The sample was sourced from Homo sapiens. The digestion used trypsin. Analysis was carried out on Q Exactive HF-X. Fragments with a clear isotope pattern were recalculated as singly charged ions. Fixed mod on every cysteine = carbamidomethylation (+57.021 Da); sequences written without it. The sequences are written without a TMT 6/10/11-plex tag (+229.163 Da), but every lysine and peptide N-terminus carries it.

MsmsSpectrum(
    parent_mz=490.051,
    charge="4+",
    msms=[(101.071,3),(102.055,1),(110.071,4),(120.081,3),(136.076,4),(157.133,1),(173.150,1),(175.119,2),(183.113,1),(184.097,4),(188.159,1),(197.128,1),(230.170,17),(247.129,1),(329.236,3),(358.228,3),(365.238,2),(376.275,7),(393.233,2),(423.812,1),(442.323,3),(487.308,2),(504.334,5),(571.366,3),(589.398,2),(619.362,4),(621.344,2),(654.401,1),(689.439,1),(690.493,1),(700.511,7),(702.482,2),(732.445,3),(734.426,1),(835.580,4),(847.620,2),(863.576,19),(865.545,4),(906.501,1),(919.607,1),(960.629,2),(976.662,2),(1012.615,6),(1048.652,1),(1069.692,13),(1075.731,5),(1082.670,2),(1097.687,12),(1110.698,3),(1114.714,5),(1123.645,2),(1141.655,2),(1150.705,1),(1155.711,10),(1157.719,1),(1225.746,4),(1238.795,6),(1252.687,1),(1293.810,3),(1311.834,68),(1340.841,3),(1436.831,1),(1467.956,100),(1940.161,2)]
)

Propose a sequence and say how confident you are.
IKYPHQLDQK
Posterior probability: 0.99
Runners-up: n/a

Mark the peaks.
101.071 Q immonium, 110.071 H immonium, 136.076 Y immonium, 230.170 tag ion, 376.275 y1+, 487.308 y2-NH3+, 504.334 y2+, 619.362 y3+, 700.511 b2+, 732.445 y4+, 835.580 a3+, 863.576 b3+, 960.629 b4+, 1069.692 a5+, 1097.687 b5+, 1225.746 b6+, 1436.831 b8-NH3+